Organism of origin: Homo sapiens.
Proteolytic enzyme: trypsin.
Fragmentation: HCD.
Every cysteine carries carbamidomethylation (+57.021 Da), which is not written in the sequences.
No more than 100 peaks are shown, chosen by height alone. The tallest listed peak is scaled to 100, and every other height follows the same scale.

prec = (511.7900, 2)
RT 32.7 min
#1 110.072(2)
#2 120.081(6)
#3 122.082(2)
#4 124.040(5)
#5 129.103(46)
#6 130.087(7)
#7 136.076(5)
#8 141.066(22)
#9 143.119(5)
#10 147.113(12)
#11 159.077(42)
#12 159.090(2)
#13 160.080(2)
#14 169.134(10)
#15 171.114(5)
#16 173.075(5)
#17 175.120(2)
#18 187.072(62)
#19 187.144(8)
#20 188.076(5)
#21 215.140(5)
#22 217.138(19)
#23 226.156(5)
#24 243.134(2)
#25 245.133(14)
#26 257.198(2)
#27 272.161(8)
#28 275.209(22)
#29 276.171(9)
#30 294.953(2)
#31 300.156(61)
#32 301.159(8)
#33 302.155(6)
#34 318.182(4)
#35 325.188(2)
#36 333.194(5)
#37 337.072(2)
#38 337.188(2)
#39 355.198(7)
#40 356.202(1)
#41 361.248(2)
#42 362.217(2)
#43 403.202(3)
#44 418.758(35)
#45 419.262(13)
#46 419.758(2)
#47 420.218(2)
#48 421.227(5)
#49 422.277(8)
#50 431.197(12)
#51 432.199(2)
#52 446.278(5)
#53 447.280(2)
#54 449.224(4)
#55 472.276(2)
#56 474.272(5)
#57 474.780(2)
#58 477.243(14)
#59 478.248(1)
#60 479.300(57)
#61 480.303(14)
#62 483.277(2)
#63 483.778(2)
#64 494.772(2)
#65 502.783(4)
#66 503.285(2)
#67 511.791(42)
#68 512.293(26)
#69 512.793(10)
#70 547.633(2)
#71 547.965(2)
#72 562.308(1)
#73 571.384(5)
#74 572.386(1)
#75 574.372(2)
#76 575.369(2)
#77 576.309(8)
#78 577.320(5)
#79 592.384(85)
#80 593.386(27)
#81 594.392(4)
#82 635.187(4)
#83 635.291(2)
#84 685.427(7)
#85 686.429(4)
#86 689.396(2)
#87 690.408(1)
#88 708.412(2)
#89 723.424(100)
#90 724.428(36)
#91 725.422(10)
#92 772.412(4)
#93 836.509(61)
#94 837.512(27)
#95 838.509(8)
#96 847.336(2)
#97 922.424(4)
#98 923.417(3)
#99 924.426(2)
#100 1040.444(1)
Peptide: GELMIGFKK
Estimated confidence: very high
Could also be: none
Modifications: none
Monoisotopic mass: 1021.5630 Da
Precursor mass error: +2.4 ppm
Share of listed intensity explained: 83%
Bond coverage: 8 of 8
Assigned peaks:
ion	m/z
y6	723.424
y5	592.384
b2	187.072
y7	836.509
b3	300.156
y4	479.300
y1-H2O	129.103
p^2+	511.791
a2	159.077
y6 M+1	724.428
y7^2+	418.758
y7 M+1	837.512
y5 M+1	593.386
p^2+ M+1	512.293
y2	275.209
internal LM-CO	217.138
y4 M+1	480.303
internal LM	245.133
y7^2+ M+1	419.262
y1	147.113
b4	431.197
p^2+ M+2	512.793
internal FK	276.171
y7 M+2	838.509
b3 M+1	301.159
y3	422.277
a3	272.161
y1-NH3	130.087
immonium F	120.081
internal MIG	302.155
internal IG-CO	143.119
internal IGFK	446.278
internal GFK	333.194
internal EL-CO	215.140
b2 M+1	188.076
internal IG	171.114
y8-H2O^2+	474.272
y5 M+2	594.392
internal MIGF	449.224
internal IGF	318.182
p-H2O^2+	502.783
a4	403.202
p-H2O^2+ M+1	503.285
y8^2+ M+1	483.778
y2-H2O	257.198
y6^2+	362.217
b4 M+1	432.199
internal IGFK M+1	447.280
internal EL	243.134
y8^2+	483.277
a2 M+1	160.080